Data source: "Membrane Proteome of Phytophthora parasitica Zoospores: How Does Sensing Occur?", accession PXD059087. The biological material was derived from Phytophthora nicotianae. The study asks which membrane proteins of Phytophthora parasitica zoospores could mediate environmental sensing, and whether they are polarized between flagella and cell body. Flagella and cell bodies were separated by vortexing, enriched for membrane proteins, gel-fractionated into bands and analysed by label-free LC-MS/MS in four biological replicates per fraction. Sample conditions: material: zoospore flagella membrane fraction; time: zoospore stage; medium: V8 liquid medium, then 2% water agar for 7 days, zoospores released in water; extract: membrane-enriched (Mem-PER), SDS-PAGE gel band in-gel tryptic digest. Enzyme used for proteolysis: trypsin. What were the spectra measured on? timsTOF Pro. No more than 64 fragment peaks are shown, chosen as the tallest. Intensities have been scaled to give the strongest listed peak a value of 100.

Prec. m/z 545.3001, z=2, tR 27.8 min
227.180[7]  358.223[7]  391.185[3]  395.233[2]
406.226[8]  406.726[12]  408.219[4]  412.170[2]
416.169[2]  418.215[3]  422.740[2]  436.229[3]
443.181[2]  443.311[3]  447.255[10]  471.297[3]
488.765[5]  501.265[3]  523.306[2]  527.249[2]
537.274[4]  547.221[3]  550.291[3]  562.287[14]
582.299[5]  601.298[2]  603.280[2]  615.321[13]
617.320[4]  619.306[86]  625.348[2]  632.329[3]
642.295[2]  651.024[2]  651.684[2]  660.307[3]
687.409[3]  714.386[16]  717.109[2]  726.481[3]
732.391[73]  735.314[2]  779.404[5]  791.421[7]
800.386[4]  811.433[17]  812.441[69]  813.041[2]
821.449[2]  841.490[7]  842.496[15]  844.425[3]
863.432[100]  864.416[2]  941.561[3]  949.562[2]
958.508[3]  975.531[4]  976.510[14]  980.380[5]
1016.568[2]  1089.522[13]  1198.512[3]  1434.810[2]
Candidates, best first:
1. LLMIGDSGVGK (confidence 0.99)
Mods: none
Formula: C47H84N12O15S
Error: -4.0 ppm
Intensity explained: 54%
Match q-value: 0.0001
From protein: Ras-related protein Rab-1 (AM587_10017679, W2GLB2)
Taxon: Phytophthora nicotianae
Marked peaks:
| m/z | ion |
|---|---|
| 447.255 | y5+ |
| 562.287 | y6+ |
| 619.306 | y7+ |
| 732.391 | y8+ |
| 863.432 | y9+ |
| 976.510 | y10+ |
| 488.765 | y10++ |
| 358.223 | b3+ |
| 471.297 | b4+ |
| 601.298 | y7-H2O+ |
| 714.386 | y8-H2O+ |
| 958.508 | y10-H2O+ |
| 625.348 | b6-H2O+ |